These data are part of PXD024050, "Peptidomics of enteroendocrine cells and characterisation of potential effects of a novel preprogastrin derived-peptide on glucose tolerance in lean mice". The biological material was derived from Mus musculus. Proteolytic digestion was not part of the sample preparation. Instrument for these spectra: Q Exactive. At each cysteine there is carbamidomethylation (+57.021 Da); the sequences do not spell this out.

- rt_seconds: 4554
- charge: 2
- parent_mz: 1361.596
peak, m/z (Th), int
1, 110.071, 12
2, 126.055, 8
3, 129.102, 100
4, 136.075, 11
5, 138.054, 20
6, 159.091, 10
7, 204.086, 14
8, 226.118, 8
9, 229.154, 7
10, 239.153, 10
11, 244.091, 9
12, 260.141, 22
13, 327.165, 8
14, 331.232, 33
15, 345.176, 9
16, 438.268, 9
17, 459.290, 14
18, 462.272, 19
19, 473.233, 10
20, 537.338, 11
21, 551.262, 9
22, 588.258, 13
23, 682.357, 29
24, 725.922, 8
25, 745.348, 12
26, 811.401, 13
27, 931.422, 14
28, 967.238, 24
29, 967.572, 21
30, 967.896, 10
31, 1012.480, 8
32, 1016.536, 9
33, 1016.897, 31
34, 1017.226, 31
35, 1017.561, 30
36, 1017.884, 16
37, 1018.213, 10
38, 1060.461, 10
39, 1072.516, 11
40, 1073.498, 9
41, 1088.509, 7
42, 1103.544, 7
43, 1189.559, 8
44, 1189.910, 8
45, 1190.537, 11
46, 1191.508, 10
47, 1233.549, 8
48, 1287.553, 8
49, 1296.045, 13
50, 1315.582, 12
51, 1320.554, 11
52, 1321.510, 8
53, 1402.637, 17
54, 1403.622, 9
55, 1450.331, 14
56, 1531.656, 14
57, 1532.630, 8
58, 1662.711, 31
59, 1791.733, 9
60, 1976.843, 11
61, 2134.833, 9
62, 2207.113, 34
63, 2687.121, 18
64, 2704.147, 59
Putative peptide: TKDQNGTWEMESNENFEGYMKAL, probability 99%
Elemental formula: C116H172N30O42S2; Theoretical neutral mass: 2721.1687 Da; Share of listed intensity explained: 31%; Bonds covered: 14 of 22; From protein: Retinol-binding protein 2 (Rbp2, Q08652); Protein positions: 2-24; Organism: Mus musculus; Residues whose order the peaks leave open: T1-D3, N5-T7, N13-E14, N15-F16, G18-Y19, K21-A22
Interpreted peaks: 331.232: y3; 462.272: y4; 682.357: y6; 811.401: y7; 1072.516: y9; 1315.582: y11; 1402.637: y12; 1531.656: y13; 1662.711: y14; 1791.733: y15; 345.176: b3; 473.233: b4; 745.348: b7; 931.422: b8; 1060.461: b9; 1191.508: b10; 1320.554: b11; 1296.045: b22^2; 327.165: b3-18; 136.075: immonium Y; 159.091: immonium W